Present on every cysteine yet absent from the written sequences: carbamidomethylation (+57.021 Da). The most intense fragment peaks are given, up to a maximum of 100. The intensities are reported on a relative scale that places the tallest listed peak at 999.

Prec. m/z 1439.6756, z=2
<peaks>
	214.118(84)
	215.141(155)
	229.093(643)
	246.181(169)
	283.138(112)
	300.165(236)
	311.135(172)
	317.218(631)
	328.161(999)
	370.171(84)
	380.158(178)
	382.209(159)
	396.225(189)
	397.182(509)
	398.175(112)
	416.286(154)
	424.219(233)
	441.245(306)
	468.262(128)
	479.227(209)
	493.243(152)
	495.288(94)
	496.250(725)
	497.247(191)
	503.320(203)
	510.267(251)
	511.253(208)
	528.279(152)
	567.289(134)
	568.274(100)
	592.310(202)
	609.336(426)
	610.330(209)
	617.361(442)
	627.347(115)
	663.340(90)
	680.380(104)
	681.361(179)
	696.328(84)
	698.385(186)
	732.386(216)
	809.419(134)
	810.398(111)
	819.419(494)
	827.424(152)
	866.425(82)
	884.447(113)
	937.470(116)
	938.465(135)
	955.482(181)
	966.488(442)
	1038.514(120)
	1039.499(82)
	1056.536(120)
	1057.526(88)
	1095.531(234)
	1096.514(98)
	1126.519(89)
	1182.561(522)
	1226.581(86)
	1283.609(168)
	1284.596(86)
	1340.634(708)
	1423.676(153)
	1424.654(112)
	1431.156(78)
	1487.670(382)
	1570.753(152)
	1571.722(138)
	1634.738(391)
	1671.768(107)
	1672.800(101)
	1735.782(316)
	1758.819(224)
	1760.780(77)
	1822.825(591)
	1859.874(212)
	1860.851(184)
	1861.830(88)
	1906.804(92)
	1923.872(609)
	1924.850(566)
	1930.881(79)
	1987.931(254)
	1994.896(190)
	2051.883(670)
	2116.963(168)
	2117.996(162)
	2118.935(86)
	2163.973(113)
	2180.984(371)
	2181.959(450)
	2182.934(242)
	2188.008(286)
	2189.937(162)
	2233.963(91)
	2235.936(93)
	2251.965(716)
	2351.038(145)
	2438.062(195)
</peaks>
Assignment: NGGVLSVAEGATSTFM[Oxidation]GTSEFSDNSVAVK [99%]
Precursor error: +1.0 ppm
Explained intensity: 61%
Bonds covered: 25 of 28
Protein match: Asn/thr-rich large protein family protein (Esi_0024_0055, D8LJ44)
Location: 101-129
Taxon: Ectocarpus siliculosus
Stretches of unproven order: N1-G3, V28-K29
Ions assigned:
214.118	int(GGV)
229.093	b3+
246.181	y2+
300.165	a4+
311.135	b4-NH3+
317.218	y3+
328.161	b4+
416.286	y4+
424.219	b5-NH3+
441.245	b5+
503.320	y5+
510.267	b6-H2O+
511.253	b6-NH3+
528.279	b6+
609.336	b7-H2O+
617.361	y6+
627.347	b7+
680.380	b8-H2O+
681.361	b8-NH3+
698.385	b8+
732.386	y7+
809.419	b9-H2O+
810.398	b9-NH3+
819.419	y8+
827.424	b9+
866.425	b10-H2O+
884.447	b10+
937.470	b11-H2O+
938.465	b11-NH3+
955.482	b11+
966.488	y9+
1038.514	b12-H2O+
1039.499	b12-NH3+
1056.536	b12+
1095.531	y10+
1182.561	y11+
1283.609	y12+
1340.634	y13+
1423.676	y14-CH4SO+
1431.156	p-NH3++
1487.670	y14+
1634.738	y15+
1735.782	y16+
1758.819	y17-CH4SO+
1822.825	y17+
1859.874	y18-CH4SO+
1923.872	y18+
1987.931	y20-CH4SO+
1994.896	y19+
2116.963	y21-CH4SO+
2180.984	y21+
2188.008	y22-CH4SO+

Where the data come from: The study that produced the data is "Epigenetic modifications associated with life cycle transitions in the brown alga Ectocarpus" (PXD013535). Organism of origin: Ectocarpus siliculosus. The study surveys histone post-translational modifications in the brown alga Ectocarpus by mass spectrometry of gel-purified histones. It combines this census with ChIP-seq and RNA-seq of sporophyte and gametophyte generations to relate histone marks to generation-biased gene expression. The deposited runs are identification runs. Enzyme: trypsin. Spectra were recorded on Q Exactive HF-X using HCD fragmentation.